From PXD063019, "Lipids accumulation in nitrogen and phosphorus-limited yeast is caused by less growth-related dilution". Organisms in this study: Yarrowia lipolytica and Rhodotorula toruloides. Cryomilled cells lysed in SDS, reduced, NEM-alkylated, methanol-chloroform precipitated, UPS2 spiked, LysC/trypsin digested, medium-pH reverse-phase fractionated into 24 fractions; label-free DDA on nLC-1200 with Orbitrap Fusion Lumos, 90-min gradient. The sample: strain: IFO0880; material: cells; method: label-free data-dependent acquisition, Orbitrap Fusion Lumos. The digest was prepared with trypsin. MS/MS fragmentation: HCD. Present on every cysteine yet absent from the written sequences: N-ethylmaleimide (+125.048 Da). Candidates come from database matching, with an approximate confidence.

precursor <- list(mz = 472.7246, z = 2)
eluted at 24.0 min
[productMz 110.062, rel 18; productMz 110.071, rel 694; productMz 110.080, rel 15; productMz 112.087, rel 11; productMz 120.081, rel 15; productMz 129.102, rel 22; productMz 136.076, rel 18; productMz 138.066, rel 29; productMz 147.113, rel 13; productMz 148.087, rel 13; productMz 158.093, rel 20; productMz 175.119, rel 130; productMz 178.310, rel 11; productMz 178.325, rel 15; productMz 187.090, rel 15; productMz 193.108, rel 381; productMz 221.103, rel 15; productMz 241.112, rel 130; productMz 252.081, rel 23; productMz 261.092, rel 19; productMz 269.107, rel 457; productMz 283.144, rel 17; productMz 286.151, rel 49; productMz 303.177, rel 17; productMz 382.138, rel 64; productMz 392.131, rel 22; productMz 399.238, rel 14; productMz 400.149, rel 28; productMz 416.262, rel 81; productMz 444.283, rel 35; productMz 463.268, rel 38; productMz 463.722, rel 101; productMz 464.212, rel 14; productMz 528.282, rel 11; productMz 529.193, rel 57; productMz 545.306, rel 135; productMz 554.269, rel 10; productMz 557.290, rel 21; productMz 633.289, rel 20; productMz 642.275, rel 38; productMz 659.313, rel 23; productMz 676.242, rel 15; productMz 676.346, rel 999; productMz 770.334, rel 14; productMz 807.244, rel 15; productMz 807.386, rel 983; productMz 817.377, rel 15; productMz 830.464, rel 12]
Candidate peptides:
  HMMELQR: 0.50
  HMMEIQR: 0.50
The I/L forms fit the peaks equally well.
Observed mass: 943.435 Da
Matched peaks, assuming the first:
110.07 imm H
112.09 imm R-NH3
158.09 y1-NH3
175.12 y1
241.11 a2
261.09 internal ME
269.11 b2
286.15 y2-NH3
303.18 y2
382.14 b3-H2O
392.13 internal MME
399.24 y3-NH3
400.15 b3
416.26 y3
463.72 prec-H2O++
464.21 prec-NH3++
528.28 y4-NH3
529.19 b4
545.31 y4
642.28 b5
659.31 y5-NH3
676.35 y5
770.33 b6
807.39 y6